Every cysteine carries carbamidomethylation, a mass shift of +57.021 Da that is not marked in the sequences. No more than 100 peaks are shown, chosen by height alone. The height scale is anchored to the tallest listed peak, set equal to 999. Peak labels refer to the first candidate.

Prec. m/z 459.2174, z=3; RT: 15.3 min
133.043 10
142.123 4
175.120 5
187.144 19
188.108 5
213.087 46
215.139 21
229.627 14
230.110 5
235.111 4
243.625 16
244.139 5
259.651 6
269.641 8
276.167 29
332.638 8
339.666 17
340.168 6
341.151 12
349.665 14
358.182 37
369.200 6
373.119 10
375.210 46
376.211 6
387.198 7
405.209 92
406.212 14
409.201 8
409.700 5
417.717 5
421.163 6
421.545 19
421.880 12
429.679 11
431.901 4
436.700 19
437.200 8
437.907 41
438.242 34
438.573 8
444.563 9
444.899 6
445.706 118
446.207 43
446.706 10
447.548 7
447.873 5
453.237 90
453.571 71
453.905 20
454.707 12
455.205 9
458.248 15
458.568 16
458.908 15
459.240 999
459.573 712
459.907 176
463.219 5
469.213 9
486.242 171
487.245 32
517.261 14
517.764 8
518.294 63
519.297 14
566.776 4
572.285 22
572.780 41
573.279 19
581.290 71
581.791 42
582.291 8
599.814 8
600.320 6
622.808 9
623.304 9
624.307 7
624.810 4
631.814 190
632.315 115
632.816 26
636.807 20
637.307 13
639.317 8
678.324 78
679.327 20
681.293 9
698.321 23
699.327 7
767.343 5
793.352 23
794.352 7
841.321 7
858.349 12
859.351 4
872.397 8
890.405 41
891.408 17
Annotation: 133.04 = Imm-C(cam), 175.12 = y1, 213.09 = internal PD, 235.11 = b4-NH3++, 243.63 = b4++, 244.14 = b2, 259.65 = y4++, 276.17 = y2, 339.67 = y5++, 340.17 = y5++ isotope, 349.67 = b6++, 358.18 = b3, 373.12 = internal PDC, 387.20 = y3-H2O, 405.21 = y3, 406.21 = y3 isotope, 421.16 = b7-NH3++, 429.68 = b7++, 436.70 = y7-H2O++, 437.20 = y7-H2O++ isotope, 445.71 = y7++, 446.21 = y7++ isotope, 446.71 = y7++ 2nd isotope, 458.25 = a4, 469.21 = b4-NH3, 486.24 = b4, 487.25 = b4 isotope, 518.29 = y4, 519.30 = y4 isotope, 678.32 = y5, 679.33 = y5 isotope, 681.29 = b6-NH3, 698.32 = b6, 699.33 = b6 isotope, 793.35 = y6, 794.35 = y6 isotope, 841.32 = b7-NH3, 858.35 = b7, 859.35 = b7 isotope, 872.40 = y7-H2O, 890.41 = y7, 891.41 = y7 isotope
Shortlist:
* RSNQPDCLETR - 0.99
Chemical formula: C53H90N20O21S | Theoretical neutral mass: 1374.6310 Da | Explained intensity: 26% | Precursor neutral mass: 1374.630 Da | Residues whose order the peaks leave open: R1-S2

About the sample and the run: Sample details: run type: standard. Ion dissociation was performed by HCD. Source: synthetic peptides.